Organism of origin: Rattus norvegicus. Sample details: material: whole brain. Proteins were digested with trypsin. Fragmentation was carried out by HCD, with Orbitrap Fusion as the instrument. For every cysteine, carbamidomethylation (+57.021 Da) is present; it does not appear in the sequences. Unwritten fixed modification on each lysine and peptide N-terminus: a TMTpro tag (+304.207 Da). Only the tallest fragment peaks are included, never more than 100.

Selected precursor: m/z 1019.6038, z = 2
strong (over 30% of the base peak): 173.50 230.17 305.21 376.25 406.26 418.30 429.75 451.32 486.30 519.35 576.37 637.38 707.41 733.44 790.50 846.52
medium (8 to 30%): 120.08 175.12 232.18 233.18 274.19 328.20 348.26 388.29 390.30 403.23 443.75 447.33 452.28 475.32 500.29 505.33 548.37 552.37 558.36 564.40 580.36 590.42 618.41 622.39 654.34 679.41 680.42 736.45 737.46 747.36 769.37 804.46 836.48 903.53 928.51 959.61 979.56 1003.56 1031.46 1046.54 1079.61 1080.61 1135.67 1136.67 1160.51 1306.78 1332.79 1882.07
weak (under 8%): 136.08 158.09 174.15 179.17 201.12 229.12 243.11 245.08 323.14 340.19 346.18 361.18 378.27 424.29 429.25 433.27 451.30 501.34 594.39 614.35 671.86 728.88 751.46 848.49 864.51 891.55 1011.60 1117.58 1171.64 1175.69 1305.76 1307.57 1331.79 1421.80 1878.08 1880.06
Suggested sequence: TLVDLLTNQVGEK
How sure: very high, 99%
PTMs: only the fixed ones | Chemical formula: C78[13C]14H158N18[15N]4O28 | Calculated mass: 2037.1967 Da | Precursor mass error: -1.8 ppm | Matched intensity: 30% | Bond coverage: 11 of 12 | Neutral mass: 2037.193 Da | Order not shown by the fragments: T7-N8
Ions assigned: 451.32 = y1, 733.44 = b4, 305.21 = whole tag, 637.38 = y3, 406.26 = b1, 846.52 = b5, 519.35 = b2, 618.41 = b3, 736.45 = y4, 1080.61 = y7 13C, 580.36 = y2, 959.61 = b6, 1079.61 = y7, 1306.78 = y9 13C, 590.42 = a3, 864.51 = y5, 378.27 = a1, 1305.76 = y9, 501.34 = b2-H2O